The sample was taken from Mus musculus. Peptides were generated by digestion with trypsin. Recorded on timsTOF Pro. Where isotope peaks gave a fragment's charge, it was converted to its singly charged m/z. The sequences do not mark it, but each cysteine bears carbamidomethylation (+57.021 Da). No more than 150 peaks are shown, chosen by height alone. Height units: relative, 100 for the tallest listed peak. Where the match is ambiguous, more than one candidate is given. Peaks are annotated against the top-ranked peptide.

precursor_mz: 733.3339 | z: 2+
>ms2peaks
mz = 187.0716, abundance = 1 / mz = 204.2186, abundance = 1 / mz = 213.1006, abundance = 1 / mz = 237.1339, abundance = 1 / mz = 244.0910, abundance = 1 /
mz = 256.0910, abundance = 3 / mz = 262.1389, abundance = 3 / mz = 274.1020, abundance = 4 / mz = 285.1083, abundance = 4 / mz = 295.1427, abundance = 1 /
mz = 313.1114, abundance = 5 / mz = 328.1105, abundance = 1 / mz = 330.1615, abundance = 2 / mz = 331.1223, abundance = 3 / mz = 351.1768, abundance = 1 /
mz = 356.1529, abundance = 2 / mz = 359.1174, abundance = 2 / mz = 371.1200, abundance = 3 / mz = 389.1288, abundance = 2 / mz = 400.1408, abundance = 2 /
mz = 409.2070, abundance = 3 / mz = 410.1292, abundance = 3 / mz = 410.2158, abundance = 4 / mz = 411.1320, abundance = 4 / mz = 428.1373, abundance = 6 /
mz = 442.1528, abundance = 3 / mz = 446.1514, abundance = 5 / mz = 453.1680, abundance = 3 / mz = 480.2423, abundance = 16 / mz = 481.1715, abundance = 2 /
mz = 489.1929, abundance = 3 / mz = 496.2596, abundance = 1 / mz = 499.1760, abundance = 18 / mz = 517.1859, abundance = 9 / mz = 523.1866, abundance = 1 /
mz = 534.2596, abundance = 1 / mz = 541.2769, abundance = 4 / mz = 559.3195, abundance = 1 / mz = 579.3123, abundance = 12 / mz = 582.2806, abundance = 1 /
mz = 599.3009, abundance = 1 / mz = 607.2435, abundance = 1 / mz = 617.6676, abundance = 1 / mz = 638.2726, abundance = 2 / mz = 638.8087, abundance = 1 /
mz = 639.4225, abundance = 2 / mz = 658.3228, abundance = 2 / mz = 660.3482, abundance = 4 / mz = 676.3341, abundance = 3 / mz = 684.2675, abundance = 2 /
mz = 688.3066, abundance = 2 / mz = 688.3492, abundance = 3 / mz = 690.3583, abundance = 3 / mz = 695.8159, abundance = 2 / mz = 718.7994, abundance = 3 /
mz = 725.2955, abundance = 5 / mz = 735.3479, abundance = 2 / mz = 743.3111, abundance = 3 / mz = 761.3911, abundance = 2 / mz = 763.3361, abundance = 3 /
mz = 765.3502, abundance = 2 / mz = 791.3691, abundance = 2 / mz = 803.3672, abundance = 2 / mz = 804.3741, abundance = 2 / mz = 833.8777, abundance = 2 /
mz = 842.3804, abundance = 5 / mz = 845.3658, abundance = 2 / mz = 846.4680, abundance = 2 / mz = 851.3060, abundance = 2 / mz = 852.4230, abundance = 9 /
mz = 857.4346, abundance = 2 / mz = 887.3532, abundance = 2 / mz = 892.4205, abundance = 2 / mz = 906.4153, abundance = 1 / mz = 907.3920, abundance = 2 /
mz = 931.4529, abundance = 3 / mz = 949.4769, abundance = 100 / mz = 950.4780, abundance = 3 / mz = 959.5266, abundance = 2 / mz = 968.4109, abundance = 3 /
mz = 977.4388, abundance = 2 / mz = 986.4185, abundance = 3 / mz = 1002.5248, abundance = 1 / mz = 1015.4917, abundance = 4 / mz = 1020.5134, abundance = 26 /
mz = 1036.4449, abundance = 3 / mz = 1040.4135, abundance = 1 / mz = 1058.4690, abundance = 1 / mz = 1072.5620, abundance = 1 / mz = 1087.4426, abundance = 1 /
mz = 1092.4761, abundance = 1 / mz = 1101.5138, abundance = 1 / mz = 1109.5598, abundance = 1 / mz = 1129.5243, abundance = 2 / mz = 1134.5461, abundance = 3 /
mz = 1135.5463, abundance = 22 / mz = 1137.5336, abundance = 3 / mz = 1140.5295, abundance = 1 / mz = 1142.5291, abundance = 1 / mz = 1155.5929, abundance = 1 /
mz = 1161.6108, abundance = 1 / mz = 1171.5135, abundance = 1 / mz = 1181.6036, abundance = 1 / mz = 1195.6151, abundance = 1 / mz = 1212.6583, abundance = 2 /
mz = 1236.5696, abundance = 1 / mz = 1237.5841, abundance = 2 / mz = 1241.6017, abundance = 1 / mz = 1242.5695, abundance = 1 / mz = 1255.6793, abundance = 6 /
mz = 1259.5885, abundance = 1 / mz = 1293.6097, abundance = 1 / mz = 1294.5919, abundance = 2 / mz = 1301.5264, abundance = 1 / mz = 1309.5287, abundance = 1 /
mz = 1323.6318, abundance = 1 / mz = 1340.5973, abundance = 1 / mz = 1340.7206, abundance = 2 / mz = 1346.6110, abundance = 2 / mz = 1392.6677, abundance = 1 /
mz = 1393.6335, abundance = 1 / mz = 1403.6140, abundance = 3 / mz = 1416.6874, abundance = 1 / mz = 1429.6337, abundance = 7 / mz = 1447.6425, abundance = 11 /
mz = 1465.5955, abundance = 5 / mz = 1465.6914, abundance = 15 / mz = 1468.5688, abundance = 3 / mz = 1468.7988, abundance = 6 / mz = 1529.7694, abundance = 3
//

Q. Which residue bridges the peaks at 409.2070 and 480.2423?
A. The observed gap, 71.0353, agrees with the residue mass of alanine (A), 71.0371.

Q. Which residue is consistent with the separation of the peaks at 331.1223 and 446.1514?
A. Subtraction gives 115.0291, which matches the residue mass of aspartate (D) (115.0269).

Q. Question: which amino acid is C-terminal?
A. Lysine (K).

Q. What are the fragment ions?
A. y2 +DK (262.1389), y3 +F (409.2070), y4 +A (480.2423), y5 +V (579.3123), y7 +SW (852.4230), y8 +P (949.4769), y9 +A (1020.5134), y10 +D (1135.5463), y12 +GT (1293.6097), b4 (331.1223), b5 +D (446.1514), b6 +A (517.1859), b9 +PSW (887.3532), b10 +V (986.4185), y13-H2O++ (695.8159), b4-H2O (313.1114), b5-H2O (428.1373), b6-H2O (499.1760), b10-H2O (968.4109), b13-H2O (1301.5264), a6 (489.1929), internal-DA (187.0716), internal-DGT-H2O (256.0910), internal-DGT (274.1020), internal-DGTD (389.1288), internal-PSWVA (541.2769), y8 M+1 (950.4780)

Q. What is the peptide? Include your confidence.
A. GDGTDAPSWVAFDK (prob. 99%)